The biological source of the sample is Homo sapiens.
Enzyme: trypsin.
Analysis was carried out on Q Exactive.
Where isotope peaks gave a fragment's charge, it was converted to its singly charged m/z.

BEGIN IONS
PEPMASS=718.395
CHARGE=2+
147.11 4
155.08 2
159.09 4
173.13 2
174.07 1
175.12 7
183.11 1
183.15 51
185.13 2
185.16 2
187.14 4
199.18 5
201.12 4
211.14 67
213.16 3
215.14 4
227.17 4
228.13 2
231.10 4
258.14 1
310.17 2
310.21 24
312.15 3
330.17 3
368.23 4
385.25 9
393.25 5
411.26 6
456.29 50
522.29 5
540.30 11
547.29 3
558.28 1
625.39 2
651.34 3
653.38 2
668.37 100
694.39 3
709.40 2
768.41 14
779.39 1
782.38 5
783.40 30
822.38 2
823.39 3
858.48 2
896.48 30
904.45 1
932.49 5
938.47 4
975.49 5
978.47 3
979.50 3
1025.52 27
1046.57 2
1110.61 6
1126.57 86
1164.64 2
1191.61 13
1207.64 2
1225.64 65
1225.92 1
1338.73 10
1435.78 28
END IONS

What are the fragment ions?
668.37 (y6) | 1126.57 (y10) | 211.14 (b2) | 1225.64 (y11) | 183.15 (a2) | 456.29 (y4) | 896.48 (y8) | 783.40 (y7) | 1435.78 (precursor) | 1025.52 (y9) | 310.21 (b3) | 768.41 (b7) | 540.30 (b5) | 1338.73 (y12) | 385.25 (y3) | 175.12 (y1) | 411.26 (b4) | 522.29 (b5-H2O) | 393.25 (b4-H2O) | 231.10 (internal TE) | 368.23 (y3-NH3) | 201.12 (internal VT) | 651.34 (y6-NH3) | 213.16 (internal LV) | 173.13 (internal VT-CO) | 1207.64 (y11-H2O) | 653.38 (b6) | 185.16 (internal LV-CO) | 625.39 (a6) | 183.11 (internal VT-H2O)

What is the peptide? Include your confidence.
PLVTELDPDAPIR
Match probability: 0.99

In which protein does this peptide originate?
Nuclear pore complex protein Nup107 (NUP107, P57740), residues 318 to 330.

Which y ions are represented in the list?
y1, y3, y4, y6, y7, y8, y9, y10, y11 and y12.

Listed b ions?
b2, b3, b4, b5, b6 and b7.